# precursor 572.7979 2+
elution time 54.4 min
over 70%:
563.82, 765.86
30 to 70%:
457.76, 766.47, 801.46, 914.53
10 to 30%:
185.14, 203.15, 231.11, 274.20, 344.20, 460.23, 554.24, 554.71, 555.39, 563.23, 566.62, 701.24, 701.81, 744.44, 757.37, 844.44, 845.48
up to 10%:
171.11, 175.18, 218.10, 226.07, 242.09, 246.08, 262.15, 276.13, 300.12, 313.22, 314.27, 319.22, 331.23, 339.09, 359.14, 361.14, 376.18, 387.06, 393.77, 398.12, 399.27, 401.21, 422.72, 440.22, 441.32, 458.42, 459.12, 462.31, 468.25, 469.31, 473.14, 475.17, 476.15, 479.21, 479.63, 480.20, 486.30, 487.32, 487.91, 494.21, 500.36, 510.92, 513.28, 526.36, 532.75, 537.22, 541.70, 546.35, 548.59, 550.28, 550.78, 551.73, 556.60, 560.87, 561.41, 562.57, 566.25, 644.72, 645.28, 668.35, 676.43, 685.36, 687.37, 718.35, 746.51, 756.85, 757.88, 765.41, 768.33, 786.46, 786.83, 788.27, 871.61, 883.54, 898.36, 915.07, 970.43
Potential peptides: {"TELGGNLGEVR": 0.99}
PTMs: none | Chemical formula: C47H81N15O18 | Monoisotopic mass: 1143.5884 Da | Bonds covered: 7 of 10 | From protein: NIPSNAP domain-containing protein (AB1Y20_009414, A0AB34K4I8) | Location: 53-63
Explained peaks: {"175.18": "y1", "203.15": "a2", "231.11": "b2", "274.20": "y2", "344.20": "b3", "401.21": "b4", "440.22": "b5-H2O", "457.76": "y9++", "460.23": "y4", "554.24": "b6-H2O", "555.39": "y5-H2O", "563.82": "parent-H2O++", "668.35": "b7-NH3", "685.36": "b7", "687.37": "y6", "744.44": "y7", "801.46": "y8", "914.53": "y9", "970.43": "b10"}

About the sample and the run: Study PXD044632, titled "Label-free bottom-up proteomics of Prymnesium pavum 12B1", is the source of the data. Organism: Prymnesium parvum. Experimental condition: strain: 12B1; material: lyophilized cell pellet; extract: tryptic peptides (urea/SDS lysate). Digestion protease: trypsin. Instrument: Orbitrap Fusion, CID. The fragment scans are low resolution (about ±0.5 m/z).